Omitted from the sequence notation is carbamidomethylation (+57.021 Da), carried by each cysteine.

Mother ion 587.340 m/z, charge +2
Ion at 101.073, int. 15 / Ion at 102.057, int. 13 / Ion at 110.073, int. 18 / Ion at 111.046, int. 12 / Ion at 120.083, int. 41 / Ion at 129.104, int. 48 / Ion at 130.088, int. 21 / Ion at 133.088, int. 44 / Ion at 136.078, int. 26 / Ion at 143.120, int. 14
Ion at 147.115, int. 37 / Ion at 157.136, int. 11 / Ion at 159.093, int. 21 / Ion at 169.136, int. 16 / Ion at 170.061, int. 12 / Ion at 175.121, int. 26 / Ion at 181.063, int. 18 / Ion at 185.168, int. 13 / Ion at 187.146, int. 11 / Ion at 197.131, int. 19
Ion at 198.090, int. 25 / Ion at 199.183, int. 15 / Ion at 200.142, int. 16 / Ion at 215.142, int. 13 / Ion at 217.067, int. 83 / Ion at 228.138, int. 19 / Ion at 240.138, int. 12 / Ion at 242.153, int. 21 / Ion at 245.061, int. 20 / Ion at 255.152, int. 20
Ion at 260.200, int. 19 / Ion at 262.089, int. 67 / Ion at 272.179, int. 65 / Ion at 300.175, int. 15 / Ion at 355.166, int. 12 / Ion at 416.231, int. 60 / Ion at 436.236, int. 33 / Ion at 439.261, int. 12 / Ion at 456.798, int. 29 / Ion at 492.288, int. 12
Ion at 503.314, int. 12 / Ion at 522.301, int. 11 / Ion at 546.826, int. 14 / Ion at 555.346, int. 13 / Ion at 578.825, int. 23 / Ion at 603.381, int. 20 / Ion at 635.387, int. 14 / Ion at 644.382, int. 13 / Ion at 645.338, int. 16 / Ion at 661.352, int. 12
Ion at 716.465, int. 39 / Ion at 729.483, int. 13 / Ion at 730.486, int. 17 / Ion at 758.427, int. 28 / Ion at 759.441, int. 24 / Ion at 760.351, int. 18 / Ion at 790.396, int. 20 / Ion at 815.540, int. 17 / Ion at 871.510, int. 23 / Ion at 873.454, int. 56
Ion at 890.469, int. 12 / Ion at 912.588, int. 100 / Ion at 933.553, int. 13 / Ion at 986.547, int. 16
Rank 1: M(ox)NPVIETIIK (confidence 99%)
PTMs: oxidation on M1
Chemical formula: C52H92N12O16S
Theoretical neutral mass: 1172.6475 Da
Backbone bonds with an ion: 6 of 9
Annotation:
y1+: 147.115
y2+: 260.200
y5+: 603.381
y6+: 716.465
y7+: 815.540
y8+: 912.588
y8++: 456.798
b2+: 262.089
y1-H2O+: 129.104
y1-NH3+: 130.088
b2-CH4SO+: 198.090
b2-NH3+: 245.061
precursor-NH3++: 578.825
internal-PVIE: 439.261
imm E: 102.057

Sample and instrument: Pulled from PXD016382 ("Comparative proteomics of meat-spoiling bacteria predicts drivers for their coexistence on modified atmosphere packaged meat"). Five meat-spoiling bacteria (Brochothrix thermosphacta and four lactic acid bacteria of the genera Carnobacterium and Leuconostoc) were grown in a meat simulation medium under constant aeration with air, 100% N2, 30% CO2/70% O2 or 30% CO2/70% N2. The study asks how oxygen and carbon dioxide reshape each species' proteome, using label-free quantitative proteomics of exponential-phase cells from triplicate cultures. Sample conditions: material: bacterial cells; medium: meat simulation medium; time: exponential growth phase. The protein sample was treated with trypsin for digestion. Instrument and fragmentation method: Q Exactive HF-X, HCD.